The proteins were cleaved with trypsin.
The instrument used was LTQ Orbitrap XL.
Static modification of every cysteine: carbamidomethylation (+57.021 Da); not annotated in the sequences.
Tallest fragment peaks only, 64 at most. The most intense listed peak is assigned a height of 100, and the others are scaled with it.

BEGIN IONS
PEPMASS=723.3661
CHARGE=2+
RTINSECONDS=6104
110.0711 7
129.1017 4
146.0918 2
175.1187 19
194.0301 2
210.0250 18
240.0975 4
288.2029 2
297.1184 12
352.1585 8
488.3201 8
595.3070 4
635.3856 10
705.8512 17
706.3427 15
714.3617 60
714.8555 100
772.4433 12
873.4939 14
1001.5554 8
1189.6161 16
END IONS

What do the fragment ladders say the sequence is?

The precursor m/z of 723.3661 at charge 2+ translates to a neutral mass of 1444.718 Da.

y ions, from the C-terminus, starting at water plus a proton (19.018):
y1 175.1187: +156.1009 = R
y2 288.2029: +113.0842 = L/I
y4 488.3201: +200.1172 = a mass that would fit L/I + S, or T + V
y5 635.3856: +147.0655 = F
y6 772.4433: +137.0577 = H
y7 873.4939: +101.0506 = T
y8 1001.5554: +128.0615 = Q
y10 1189.6161: +188.0607 = a mass that would fit G + M, or S + T
Difference between MH+ and the last y ion: 256.11 = a mass that would fit Q + Q

Putting the steps together: <256.11><188.0607>QTHF<200.1172>LR. This is not a full sequence. Leu and Ile weigh the same, so both are written L.

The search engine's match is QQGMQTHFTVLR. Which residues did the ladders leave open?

256.11 Da is QQ, whose residues add up to 256.117.
188.0607 Da is GM, whose residues add up to 188.062.
200.1172 Da is TV, whose residues add up to 200.116.
Its calculated mass is 1444.725 Da, and the precursor gives 1444.718.

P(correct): 99%
Peaks accounted for: 714.86 precursor-NH3++; 714.36 precursor-H2O++; 175.12 y1; 1189.62 y10; 873.49 y7; 772.44 y6; 297.12 b3-NH3; 635.39 y5; 488.32 y4; 1001.56 y8; 110.07 immonium H; 240.10 b2-NH3; 595.31 y10++; 288.20 y2